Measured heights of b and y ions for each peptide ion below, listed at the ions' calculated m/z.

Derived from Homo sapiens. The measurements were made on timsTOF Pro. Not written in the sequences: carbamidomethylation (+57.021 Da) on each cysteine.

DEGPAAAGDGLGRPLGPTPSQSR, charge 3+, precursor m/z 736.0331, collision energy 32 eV
245.077 44 = b2;
470.188 38 = b5;
541.225 89 = b6;
626.841 82 = y12^2;
669.284 35 = b8;
711.894 6 = y14^2;
769.408 100 = y15^2;
797.918 76 = y16^2;
829.416 29 = y8;
833.437 72 = y17^2;
868.956 48 = y18^2;
904.474 78 = y19^2;
953.000 76 = y20^2;
981.511 6 = y21^2;
1039.553 18 = y10

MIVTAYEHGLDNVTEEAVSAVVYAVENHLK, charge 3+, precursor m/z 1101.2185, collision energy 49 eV
445.248 61 = b4;
536.793 26 = y9^2;
586.327 100 = y10^2;
640.341 79 = y5;
665.362 82 = y12^2;
672.816 63 = b12^2;
739.410 70 = y6;
750.414 86 = y14^2;
810.447 89 = y7;
837.396 77 = b15^2;
937.435 69 = b17^2;
973.510 33 = y8;
986.970 75 = b18^2;
1030.486 76 = b19^2;
1072.579 20 = y9;
1094.050 18 = y20^2;
1115.538 67 = b21^2;
1171.647 26 = y10;
1428.785 66 = y13;
1429.204 63 = y26^2;
1443.694 59 = b13

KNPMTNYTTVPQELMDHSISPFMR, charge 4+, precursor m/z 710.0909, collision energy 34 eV
550.281 19 = y4;
610.781 100 = y10^2;
624.308 44 = b11^2;
637.313 32 = y5;
686.329 59 = b6;
731.844 95 = y12^2;
750.397 65 = y6;
837.429 45 = y7;
844.400 97 = y14^2;
849.392 15 = b7;
932.434 58 = b16^2;
950.440 50 = b8;
974.488 65 = y8;
994.982 86 = y17^2;
1051.488 62 = b9;
1089.515 16 = y9

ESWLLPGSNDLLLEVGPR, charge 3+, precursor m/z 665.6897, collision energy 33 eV
272.172 75 = y2;
329.193 75 = y3;
403.161 30 = b3;
428.262 100 = y4;
516.245 24 = b4;
557.304 80 = y5;
629.329 43 = b5;
670.388 73 = y6;
683.870 95 = y13^2;
740.412 95 = y14^2;
783.404 6 = b7;
783.472 74 = y7;
896.556 39 = y8;
1011.583 14 = y9;
1125.626 46 = y10

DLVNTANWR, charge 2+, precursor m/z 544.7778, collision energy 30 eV
361.198 79 = y2;
475.241 100 = y3;
543.277 43 = b5;
546.278 41 = y4;
614.314 25 = b6;
647.326 35 = y5;
761.369 69 = y6;
860.437 51 = y7